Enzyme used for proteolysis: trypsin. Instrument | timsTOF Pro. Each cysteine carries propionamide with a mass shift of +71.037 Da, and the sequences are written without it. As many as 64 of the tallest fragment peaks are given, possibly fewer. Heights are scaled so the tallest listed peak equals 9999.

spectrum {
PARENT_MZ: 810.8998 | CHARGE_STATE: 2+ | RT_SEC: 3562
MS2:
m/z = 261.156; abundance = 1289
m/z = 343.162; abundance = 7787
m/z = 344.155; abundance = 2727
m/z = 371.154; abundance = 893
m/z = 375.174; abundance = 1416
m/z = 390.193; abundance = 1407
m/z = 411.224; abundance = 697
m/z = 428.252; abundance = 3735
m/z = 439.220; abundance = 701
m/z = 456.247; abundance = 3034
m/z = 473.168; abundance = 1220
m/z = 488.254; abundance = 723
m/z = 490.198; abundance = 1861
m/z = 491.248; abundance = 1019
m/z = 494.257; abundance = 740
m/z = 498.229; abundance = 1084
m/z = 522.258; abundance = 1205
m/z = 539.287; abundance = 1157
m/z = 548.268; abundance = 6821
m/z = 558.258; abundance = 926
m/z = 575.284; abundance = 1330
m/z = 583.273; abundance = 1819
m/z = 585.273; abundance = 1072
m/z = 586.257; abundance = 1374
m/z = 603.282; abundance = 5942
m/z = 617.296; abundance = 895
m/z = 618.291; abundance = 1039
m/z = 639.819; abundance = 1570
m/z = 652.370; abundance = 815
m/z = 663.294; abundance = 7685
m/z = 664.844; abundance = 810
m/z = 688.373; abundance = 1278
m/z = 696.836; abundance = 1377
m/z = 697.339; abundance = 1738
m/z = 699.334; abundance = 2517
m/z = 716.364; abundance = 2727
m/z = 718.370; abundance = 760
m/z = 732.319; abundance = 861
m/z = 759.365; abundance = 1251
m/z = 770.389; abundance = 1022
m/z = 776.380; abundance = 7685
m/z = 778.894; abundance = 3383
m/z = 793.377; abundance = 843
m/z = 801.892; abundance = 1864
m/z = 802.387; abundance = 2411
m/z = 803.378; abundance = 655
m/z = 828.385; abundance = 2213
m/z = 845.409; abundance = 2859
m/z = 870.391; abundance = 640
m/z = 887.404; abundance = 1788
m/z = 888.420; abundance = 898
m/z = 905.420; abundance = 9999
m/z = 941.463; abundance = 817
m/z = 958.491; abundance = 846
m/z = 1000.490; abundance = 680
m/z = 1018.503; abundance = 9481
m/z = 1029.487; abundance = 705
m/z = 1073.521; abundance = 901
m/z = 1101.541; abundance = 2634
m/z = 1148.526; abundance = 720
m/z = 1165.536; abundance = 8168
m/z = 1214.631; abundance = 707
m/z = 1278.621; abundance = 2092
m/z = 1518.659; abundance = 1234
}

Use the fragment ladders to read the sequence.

The precursor's neutral mass is 1619.785 Da, given m/z 810.8998 and charge 2+.

y series, C-terminal end first, starting from the mass of water plus a proton (19.018):
y2 261.156: +242.138 = a gap (could be E + L/I, or K + N, in either order)
y3 390.193: +129.037 = E
y4 491.248: +101.055 = T
y5 548.268: +57.020 = G
y6 663.294: +115.026 = D
y7 776.380: +113.086 = L/I
y8 905.420: +129.040 = E
y9 1018.503: +113.083 = L/I
y10 1165.536: +147.033 = M(+15.99)
y11 1278.621: +113.085 = L/I
Last y ion to whole peptide (MH+): 342.17 = a gap (could be R + W, in either order)

Reading from the N-terminal end, the b series starts at a proton (1.007):
b? 343.162: +342.155 = an unassigned stretch
b? 456.247: +113.085 = L/I
b? 603.282: +147.035 = M(+15.99)
b? 716.364: +113.082 = L/I
b? 845.409: +129.045 = E
b? 958.491: +113.082 = L/I
b? 1073.521: +115.030 = D

These steps get as far as [gap 342.155]LM(+15.99)LELDGTE[gap 242.138], leaving the gaps open. L is written for L/I.

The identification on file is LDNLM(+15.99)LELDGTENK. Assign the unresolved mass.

- LDN: calculated 342.154, observed 342.155
- NK: calculated 242.138, observed 242.138
Calculated mass 1619.771 Da; observed 1619.785 Da.

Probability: 99%
Peak annotations: 261.156 is y2, 390.193 is y3, 491.248 is y4, 548.268 is y5, 663.294 is y6, 776.380 is y7, 905.420 is y8, 1018.503 is y9, 1165.536 is y10, 583.273 is y10(2+), 1278.621 is y11, 639.819 is y11(2+), 696.836 is y12(2+), 343.162 is b3, 456.247 is b4, 603.282 is b5, 716.364 is b6, 845.409 is b7, 958.491 is b8, 1073.521 is b9, 887.404 is y8-H2O, 1000.490 is y9-H2O, 1101.541 is y10-CH4SO, 1148.526 is y10-NH3, 1214.631 is y11-CH4SO, 439.220 is b4-NH3, 539.287 is b5-CH4SO, 585.273 is b5-H2O, 586.257 is b5-NH3, 652.370 is b6-CH4SO, 699.334 is b6-NH3, 828.385 is b7-NH3, 941.463 is b8-NH3, 428.252 is a4, 575.284 is a5, 688.373 is a6, 778.894 is precursor-CH4SO(2+), 801.892 is precursor-H2O(2+), 802.387 is precursor-NH3(2+), 488.254 is internal NLM(+15.99)L, 490.198 is internal DNLM(+15.99), 697.339 is y12(2+) isotope